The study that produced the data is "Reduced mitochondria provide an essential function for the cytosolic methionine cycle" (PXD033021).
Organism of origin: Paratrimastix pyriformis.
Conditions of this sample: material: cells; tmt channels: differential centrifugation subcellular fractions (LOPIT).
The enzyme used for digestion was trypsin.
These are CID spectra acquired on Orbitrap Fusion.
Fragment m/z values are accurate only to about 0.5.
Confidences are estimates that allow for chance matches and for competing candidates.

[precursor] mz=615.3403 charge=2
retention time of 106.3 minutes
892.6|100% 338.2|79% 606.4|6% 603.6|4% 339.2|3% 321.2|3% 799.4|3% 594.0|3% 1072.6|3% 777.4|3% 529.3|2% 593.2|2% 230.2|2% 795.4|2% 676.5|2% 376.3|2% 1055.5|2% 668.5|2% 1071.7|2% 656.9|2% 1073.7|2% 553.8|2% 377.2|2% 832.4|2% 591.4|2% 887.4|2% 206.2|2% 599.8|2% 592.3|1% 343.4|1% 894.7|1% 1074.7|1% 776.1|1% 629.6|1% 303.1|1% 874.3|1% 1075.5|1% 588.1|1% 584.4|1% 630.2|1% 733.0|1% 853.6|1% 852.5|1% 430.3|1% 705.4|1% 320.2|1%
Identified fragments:
y2-NH3	321.2
y2	338.2
b3	529.3
parent-H2O(2+)	606.4
b4	676.5
b5	777.4
b6	892.6
Proposed sequence: (+229.16)-LSVFTN(+0.98)YR (high)
Modified residues: a TMT 6/10/11-plex tag on the N-terminus and deamidation on N6
Mass error: +0.5 ppm
Intensity explained: 74%
Bonds covered: 4 of 7
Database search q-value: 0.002